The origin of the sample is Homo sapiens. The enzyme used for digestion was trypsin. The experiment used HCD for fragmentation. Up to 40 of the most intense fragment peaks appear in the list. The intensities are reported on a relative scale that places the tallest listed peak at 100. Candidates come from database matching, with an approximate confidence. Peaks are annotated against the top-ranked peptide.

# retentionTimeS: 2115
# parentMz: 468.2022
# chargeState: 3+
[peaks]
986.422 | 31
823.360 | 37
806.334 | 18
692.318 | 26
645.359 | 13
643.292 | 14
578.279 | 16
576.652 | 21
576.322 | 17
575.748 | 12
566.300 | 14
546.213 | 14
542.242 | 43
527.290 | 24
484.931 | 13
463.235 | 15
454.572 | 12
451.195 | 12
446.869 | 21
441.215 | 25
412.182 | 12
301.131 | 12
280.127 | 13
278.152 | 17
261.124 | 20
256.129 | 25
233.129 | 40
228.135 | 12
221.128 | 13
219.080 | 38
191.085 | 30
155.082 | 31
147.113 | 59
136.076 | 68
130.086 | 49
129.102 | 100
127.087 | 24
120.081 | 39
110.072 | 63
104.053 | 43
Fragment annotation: 147.113 [y1 +K]; 278.152 [y2 +M]; 441.215 [y3 +Y]; 578.279 [y4 +H]; 692.318 [y5 +N]; 823.360 [y6 +M]; 412.182 [y6++]; 986.422 [y7 +Y]; 542.242 [y8++ +P]; 219.080 [b2 +M[Oxidation]A]; 129.102 [y1-H2O]; 130.086 [y1-NH3]; 261.124 [y2-NH3]; 806.334 [y6-NH3]; 155.082 [b2-CH4SO]; 256.129 [b3-CH4SO]; 191.085 [a2]; 446.869 [precursor-CH4SO+++]; 301.131 [internal HY]; 546.213 [internal YMNH]; 104.053 [immonium M]; 110.072 [immonium H]; 136.076 [immonium Y]
Best candidate: M[Oxidation]ATPYMNHYMK
Confidence: secure
Modified residues: oxidation on M1 | Error: -2.3 ppm | Intensity explained: 72% | Protein match: Zinc finger protein 280C (ZNF280C, Q8ND82) | Organism: Homo sapiens | Observed mass: 1401.585 Da | Order taken from the database: M1-A2